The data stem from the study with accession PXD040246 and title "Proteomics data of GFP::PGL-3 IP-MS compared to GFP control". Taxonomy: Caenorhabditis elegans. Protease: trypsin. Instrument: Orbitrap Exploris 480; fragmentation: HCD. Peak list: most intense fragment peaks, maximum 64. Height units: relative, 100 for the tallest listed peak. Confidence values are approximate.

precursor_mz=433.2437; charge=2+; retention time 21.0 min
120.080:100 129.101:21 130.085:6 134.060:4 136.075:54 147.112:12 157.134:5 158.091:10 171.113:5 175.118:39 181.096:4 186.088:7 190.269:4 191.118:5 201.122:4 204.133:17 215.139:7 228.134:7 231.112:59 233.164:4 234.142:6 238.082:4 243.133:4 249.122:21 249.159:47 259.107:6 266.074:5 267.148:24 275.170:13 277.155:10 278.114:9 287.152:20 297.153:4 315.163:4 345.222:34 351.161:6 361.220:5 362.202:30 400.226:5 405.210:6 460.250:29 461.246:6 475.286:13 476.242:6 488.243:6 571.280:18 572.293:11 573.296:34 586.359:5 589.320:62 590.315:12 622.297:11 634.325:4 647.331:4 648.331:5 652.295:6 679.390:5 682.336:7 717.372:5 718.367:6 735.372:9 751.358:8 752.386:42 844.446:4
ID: IYNLSAGK
How sure: almost certain, 99%
Could also be: -
PTMs: none | Formula: C39H64N10O12 | Explained intensity: 33% | Bonds covered: 7 of 7 | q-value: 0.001 | From protein: NUC153 domain-containing protein (nol-10, Q19974) | Protein's organism: Caenorhabditis elegans | Neutral mass: 864.473 Da
Peak labels:
120.080 100 ?
129.101 21 y1-H2O
130.085 6 y1-NH3
134.060 4 ?
136.075 54 Y immonium
147.112 12 y1
157.134 5 ?
158.091 10 ?
171.113 5 ?
175.118 39 ?
181.096 4 ?
186.088 7 ?
190.269 4 ?
191.118 5 ?
201.122 4 ?
204.133 17 y2
215.139 7 ?
228.134 7 ?
231.112 59 ?
233.164 4 ?
234.142 6 ?
238.082 4 ?
243.133 4 ?
249.122 21 ?
249.159 47 a2
259.107 6 ?
266.074 5 ?
267.148 24 ?
275.170 13 y3
277.155 10 b2
278.114 9 ?
287.152 20 ?
297.153 4 internal-NLS-H2O
315.163 4 internal-NLS
345.222 34 ?
351.161 6 ?
361.220 5 ?
362.202 30 y4
400.226 5 ?
405.210 6 ?
460.250 29 ?
461.246 6 ?
475.286 13 y5
476.242 6 ?
488.243 6 ?
571.280 18 ?
572.293 11 ?
573.296 34 b5-H2O
586.359 5 ?
589.320 62 ?
590.315 12 ?
622.297 11 ?
634.325 4 ?
647.331 4 ?
648.331 5 ?
652.295 6 ?
679.390 5 ?
682.336 7 ?
717.372 5 ?
718.367 6 ?
735.372 9 y7-NH3
751.358 8 ?
752.386 42 y7
844.446 4 ?